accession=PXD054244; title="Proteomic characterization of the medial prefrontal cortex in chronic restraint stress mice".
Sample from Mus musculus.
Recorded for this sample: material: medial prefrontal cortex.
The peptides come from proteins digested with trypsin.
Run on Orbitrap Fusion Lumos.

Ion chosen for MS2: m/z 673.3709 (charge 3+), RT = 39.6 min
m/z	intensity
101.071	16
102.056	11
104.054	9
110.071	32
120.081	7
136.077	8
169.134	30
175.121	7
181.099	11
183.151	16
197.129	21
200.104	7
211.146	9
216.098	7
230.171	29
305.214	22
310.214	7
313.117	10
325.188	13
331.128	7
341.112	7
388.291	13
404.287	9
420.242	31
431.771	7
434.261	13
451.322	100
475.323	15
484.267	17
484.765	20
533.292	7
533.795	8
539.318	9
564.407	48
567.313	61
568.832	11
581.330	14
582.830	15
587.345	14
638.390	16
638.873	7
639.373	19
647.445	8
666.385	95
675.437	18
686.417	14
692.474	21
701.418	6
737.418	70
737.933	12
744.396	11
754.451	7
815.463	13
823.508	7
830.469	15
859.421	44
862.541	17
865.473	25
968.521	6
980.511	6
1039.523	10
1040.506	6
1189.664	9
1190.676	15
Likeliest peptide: (+304.21)-DFVAQNNTMQIK(+304.21) as its M+1 isotope
Match confidence: strong, 90%
Lower-ranked matches: (+304.21)-EFYDPTVPVSQK(+304.21) (very weak, 5%)
The fragments do not clearly separate these candidates.
Mods: a TMTpro tag on the N-terminus and a TMTpro tag on K12 | Chemical formula: C76[13C]14H147N19[15N]4O26S | Theoretical neutral mass: 2016.0959 Da | Neutral mass: 2017.091 Da (M+1 peak) | Order not shown by the fragments: N6-T8, M9-Q10
Identified fragments for the first candidate:
  101.07 imm(Q)
  104.05 imm(M)
  120.08 imm(F)
  200.10 int(AQ)
  216.10 int(NT)
  305.21 cleaved tag
  420.24 b1
  451.32 y1
  539.32 a2
  564.41 y2
  567.31 b2
  638.39 a3
  666.39 b3
  675.44 y3-NH3
  737.42 b4
  823.51 y4
  865.47 b5